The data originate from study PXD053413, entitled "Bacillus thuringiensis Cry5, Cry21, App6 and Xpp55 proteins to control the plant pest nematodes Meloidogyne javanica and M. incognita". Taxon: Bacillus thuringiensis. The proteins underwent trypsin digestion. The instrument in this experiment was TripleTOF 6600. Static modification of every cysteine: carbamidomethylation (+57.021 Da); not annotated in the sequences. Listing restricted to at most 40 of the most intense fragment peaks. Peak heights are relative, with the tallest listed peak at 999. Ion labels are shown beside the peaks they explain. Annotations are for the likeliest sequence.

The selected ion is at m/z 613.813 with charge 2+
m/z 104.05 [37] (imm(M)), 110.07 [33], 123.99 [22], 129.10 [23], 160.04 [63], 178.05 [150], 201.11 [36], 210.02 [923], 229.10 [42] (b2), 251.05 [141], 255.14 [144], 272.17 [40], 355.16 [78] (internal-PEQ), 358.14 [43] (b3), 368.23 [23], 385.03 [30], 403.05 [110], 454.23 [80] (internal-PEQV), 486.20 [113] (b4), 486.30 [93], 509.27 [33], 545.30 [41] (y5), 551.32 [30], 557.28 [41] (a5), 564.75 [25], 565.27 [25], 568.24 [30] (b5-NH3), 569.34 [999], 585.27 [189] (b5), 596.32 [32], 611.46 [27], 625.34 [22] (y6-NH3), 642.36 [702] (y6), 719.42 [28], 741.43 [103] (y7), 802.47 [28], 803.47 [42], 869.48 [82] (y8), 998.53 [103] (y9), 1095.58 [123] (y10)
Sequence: MPEQVPPSVSR, 99%
Modified residues: none | Formula: C52H87N15O17S | Monoisotopic mass: 1225.6125 Da | Stretches of unproven order: P7-R11